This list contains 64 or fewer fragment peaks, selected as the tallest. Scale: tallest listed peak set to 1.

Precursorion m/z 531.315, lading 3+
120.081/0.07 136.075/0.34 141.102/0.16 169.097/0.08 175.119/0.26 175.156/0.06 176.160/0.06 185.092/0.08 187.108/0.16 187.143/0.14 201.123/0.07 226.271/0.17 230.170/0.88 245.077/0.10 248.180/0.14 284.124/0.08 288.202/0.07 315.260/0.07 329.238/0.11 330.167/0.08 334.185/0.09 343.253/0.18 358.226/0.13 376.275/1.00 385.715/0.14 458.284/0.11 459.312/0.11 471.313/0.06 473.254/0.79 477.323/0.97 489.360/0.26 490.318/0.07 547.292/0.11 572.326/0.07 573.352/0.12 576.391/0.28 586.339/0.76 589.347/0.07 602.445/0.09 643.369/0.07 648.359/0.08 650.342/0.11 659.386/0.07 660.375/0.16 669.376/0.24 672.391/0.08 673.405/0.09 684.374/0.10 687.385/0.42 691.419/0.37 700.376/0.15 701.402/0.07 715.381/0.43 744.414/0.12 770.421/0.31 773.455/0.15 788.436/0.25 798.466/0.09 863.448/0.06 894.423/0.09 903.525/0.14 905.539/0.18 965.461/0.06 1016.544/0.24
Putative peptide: [TMT6plex]-QDLTTLDVTK[TMT6plex]
Conf.: confident, 99%
Modifications: a TMT 6/10/11-plex tag on the N-terminus and a TMT 6/10/11-plex tag on K10
Chemical formula: C64[13C]8H124N14[15N]2O23
Matched intensity: 55%
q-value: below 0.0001
Stretches of unproven order: none
Peak annotations:
mz,ion
376.275,y1
477.323,y2
230.170,tag ion
473.254,b2
586.339,b3
687.385,b4
691.419,y4
770.421,b5-18
576.391,y3
788.436,b5
669.376,b4-18
1016.544,b7
358.226,b1
459.312,y2-18
673.405,y4-18
330.167,int. DLT
201.123,int. VT

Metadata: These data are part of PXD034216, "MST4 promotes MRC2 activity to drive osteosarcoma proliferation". The sample material stems from Homo sapiens. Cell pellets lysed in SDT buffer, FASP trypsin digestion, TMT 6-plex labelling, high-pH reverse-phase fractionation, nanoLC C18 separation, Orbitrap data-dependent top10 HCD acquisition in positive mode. The protease here was trypsin. Instrument: Orbitrap Fusion (fragmentation by HCD).